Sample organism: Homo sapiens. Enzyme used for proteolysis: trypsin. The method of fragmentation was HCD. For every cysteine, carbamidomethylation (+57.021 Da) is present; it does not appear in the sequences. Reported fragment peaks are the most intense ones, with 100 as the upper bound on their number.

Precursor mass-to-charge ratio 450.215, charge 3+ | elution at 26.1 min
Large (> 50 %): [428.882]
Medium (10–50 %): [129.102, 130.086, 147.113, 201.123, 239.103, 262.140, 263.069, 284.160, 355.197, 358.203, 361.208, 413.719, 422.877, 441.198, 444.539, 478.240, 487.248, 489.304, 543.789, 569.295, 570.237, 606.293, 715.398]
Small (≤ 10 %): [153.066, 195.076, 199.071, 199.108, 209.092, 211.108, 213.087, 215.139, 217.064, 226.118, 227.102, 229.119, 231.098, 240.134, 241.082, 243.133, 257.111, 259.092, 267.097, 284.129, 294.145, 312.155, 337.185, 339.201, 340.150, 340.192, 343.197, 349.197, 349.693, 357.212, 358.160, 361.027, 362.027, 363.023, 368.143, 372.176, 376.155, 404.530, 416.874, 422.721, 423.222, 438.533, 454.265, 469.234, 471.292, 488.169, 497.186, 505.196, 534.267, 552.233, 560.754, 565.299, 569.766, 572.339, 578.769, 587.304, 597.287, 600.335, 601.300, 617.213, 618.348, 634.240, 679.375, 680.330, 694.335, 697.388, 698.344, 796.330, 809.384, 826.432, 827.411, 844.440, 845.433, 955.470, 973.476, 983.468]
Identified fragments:
129.102  y_1-H2O
130.086  y_1-NH3
147.113  y_1
199.071  b_2-CH4SO
199.108  int. EP-CO
201.123  int. DL-CO
209.092  int. EP-H2O
215.139  int. LE-CO
227.102  int. EP
229.119  int. DL
231.098  int. EE-CO
241.082  int. EE-H2O
243.133  int. LE
259.092  int. EE
262.140  y_2
263.069  b_2
312.155  b_3-CH4SO
337.185  int. PEK-H2O
339.201  int. EKV-H2O
340.150  int. DLE-H2O
343.197  y_3-H2O
349.197  y_6-H2O(2+)
349.693  y_6-NH3(2+)
355.197  int. PEK
357.212  int. EKV
358.160  int. DLE
358.203  y_6(2+)
361.208  y_3
372.176  int. LEE
376.155  b_3
413.719  y_7-H2O(2+)
422.721  y_7(2+)
428.882  prec-CH4SO(3+)
441.198  b_4-CH4SO
444.539  prec-NH3(3+)
454.265  int. PEKV
471.292  y_4-H2O
478.240  y_8-H2O(2+)
487.248  y_8(2+)
489.304  y_4
505.196  b_4
543.789  y_9(2+)
569.295  int. PEKVD
570.237  b_5-CH4SO
600.335  y_5-H2O
601.300  y_10(2+)
618.348  y_5
634.240  b_5
697.388  y_6-H2O
715.398  y_6
796.330  b_7-CH4SO
826.432  y_7-H2O
827.411  y_7-NH3
844.440  y_7
955.470  y_8-H2O
973.476  y_8
Candidate peptides:
- M(+15.99)DLEEPEKVDK (confidence 99%)
Modifications: oxidation on M1
Calculated mass: 1347.6228 Da
Intensity explained: 77%
Bonds covered: 10 of 10
Source protein: Retinoic acid receptor gamma (RARG, P13631)
Position in protein: 342-352
Precursor neutral mass: 1347.623 Da